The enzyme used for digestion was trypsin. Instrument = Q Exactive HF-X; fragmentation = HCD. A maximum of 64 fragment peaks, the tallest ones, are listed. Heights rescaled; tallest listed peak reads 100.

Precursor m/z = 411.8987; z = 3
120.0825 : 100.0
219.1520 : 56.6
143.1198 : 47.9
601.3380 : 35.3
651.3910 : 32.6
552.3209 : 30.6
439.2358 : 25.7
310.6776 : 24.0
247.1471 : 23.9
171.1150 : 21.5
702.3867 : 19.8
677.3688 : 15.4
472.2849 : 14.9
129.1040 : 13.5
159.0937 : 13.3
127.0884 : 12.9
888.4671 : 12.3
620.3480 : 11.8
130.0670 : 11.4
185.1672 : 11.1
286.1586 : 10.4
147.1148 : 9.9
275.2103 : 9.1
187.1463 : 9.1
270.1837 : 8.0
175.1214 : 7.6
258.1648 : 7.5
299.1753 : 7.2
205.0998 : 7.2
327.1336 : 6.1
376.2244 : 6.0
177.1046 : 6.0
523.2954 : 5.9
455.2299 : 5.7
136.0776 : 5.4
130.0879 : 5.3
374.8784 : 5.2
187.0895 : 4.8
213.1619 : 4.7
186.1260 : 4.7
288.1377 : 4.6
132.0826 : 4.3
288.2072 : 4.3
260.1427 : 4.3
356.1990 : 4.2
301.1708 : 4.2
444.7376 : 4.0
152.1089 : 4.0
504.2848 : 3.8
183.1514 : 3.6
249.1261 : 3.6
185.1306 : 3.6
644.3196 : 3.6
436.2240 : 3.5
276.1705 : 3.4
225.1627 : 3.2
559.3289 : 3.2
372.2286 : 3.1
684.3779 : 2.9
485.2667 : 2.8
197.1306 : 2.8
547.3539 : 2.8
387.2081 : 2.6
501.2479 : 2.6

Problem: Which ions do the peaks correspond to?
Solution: 147.1148 = y1; 275.2103 = y2; 504.2848 = y4; 601.3380 = y5; 301.1708 = y5²⁺; 702.3867 = y6; 888.4671 = y7; 444.7376 = y7²⁺; 247.1471 = b2; 129.1040 = y1-H2O; 130.0879 = y1-NH3; 372.2286 = y3-H2O; 684.3779 = y6-H2O; 436.2240 = y7-NH3²⁺; 485.2667 = y8-H2O²⁺; 219.1520 = a2; 258.1648 = VW-CO internal; 260.1427 = WT-CO internal; 286.1586 = VW internal; 288.1377 = WT internal; 327.1336 = PND internal; 387.2081 = VWT internal; 455.2299 = PNDK internal; 120.0825 = imm. F; 159.0937 = imm. W

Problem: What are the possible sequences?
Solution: {"VFVWTPNDKK": "99%"}
Looks chimeric with: GIVLYTR (2+, m/z 411.25): 171.1150 = b2; 175.1214 = y1; 270.1837 = b3; 276.1705 = y2; 439.2358 = y3; 552.3209 = y4; 651.3910 = y5